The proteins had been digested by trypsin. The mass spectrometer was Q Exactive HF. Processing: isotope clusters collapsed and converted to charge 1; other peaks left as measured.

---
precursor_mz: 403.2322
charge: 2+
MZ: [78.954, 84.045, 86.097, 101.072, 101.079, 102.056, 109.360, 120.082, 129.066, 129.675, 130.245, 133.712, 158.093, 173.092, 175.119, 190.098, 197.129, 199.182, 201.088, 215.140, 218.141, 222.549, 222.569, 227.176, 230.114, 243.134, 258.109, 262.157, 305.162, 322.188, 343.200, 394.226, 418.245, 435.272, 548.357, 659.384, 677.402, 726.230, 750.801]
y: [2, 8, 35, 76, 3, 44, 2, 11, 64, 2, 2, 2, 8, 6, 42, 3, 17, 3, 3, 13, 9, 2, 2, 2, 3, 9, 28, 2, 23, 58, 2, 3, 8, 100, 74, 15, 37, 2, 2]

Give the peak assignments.
y(1) 175.119
y(2) 322.188
y(3) 435.272
y(4) 548.357
y(5) 677.402
b(2) 129.066
b(3) 258.109
y(1)-NH3 158.093
y(2)-NH3 305.162
y(3)-NH3 418.245
y(5)-H2O 659.384
a(2) 101.072
a(3) 230.114
prec-H2O++ 394.226
int(AE-CO) 173.092
int(II-CO) 199.182
int(AE) 201.088
int(EI-CO) 215.140
int(II) 227.176
int(EI) 243.134
immonium E-H2O 84.045
immonium L/I 86.097
immonium E 102.056
immonium F 120.082

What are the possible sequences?
GAEIIFR
Confidence: very strong, 99%

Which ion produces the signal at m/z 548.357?
The peak at m/z 548.357 is assigned to y(4), which represents the last 4 residues (IIFR), charge 1+.

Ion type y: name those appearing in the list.
y1, y2, y3, y4 and y5.